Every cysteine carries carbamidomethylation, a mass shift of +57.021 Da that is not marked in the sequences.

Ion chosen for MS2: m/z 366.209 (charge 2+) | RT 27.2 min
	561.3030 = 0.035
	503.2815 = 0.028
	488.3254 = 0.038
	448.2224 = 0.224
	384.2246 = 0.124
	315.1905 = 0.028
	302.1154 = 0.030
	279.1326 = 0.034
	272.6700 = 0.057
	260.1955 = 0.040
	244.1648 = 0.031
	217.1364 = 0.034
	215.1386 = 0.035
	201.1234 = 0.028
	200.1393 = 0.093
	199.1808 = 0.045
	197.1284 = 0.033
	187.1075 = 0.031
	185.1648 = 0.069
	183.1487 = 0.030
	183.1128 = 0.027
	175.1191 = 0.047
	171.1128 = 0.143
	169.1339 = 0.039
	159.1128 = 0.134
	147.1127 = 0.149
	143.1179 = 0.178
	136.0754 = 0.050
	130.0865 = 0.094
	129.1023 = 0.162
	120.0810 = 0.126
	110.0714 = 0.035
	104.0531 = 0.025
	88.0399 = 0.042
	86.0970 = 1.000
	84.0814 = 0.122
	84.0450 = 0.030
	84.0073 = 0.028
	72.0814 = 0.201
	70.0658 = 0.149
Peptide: GIIPGM(+15.99)K
Assignment confidence: fairly confident, 90%
Modifications: oxidation on M6
Molecular formula: C32H58N8O9S
Explained intensity: 63%
Protein: Fructose-bisphosphate aldolase (PSYICH_LOCUS3347, A0A9P0G9X2)
Measured neutral mass: 730.403 Da
Order not fixed by the main ion series: G1-I2, P4-M6
Peak labels: 86.0970 = immonium L/I; 448.2224 = y4; 143.1179 = a2; 129.1023 = y1-18; 70.0658 = immonium P; 147.1127 = y1; 171.1128 = b2; 384.2246 = y4-64; 84.0814 = immonium K-17; 130.0865 = y1-17; 561.3030 = y5; 302.1154 = PGM(+15.99) internal; 104.0531 = immonium M

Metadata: Biological source: Psylliodes chrysocephalus. Sample conditions: material: whole body, adult females (pool of 4). Enzyme: trypsin. MS/MS on Q Exactive, fragmentation by HCD.